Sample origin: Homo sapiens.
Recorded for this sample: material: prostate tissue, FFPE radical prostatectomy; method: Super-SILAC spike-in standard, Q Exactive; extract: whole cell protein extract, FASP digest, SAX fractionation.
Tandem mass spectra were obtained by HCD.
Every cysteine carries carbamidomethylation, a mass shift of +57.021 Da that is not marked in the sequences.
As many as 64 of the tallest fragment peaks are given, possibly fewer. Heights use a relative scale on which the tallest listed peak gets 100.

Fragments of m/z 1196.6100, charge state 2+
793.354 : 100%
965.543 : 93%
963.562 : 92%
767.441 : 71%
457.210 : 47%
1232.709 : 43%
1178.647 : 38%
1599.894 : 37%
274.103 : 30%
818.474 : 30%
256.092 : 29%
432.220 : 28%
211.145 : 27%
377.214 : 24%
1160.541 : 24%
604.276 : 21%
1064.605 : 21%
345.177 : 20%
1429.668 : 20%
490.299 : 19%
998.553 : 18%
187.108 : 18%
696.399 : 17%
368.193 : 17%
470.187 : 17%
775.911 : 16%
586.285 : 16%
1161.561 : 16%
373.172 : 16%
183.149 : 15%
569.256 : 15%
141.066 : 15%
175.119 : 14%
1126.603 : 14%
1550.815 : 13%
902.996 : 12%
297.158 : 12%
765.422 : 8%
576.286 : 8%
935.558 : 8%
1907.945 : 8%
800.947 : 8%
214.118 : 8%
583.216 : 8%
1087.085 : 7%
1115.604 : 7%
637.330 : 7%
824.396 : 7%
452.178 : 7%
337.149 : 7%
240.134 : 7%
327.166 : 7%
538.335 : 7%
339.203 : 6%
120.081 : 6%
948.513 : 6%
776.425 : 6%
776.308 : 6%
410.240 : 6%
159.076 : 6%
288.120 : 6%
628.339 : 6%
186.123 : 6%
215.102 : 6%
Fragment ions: y3 +FGN 337.149; y4 +D 452.178; y5 +M 583.216; y7 +PL 793.354; y12 1160.541; y15 +PTA 1429.668; b6 538.335; b8 +SA 696.399; b9 +A 767.441; b11 +PV 963.562; b14 +PTA 1232.709; b19 1599.894; PAA internal 240.134; PAAG internal 297.158; SAAP internal 327.166; AAPV internal 339.203; PAAGA internal 368.193; PAAGL internal 410.240; PLMD internal 457.210; PLMDF internal 604.276; immonium F 120.081
Assignment: KPAAGLSAAPVPTAPAAGAPLMDFGN, 0.90
Modified residues: none; Formula: C107H170N28O32S; Monoisotopic mass: 2391.2257 Da; Precursor error: -8.4 ppm; Matched intensity: 44%; Species: Homo sapiens; Measured neutral mass: 2391.205 Da; Residues the ladder does not order: K1-L6, S7-A8, P10-V11, P12-A14, P15-A19, P20-L21, F24-N26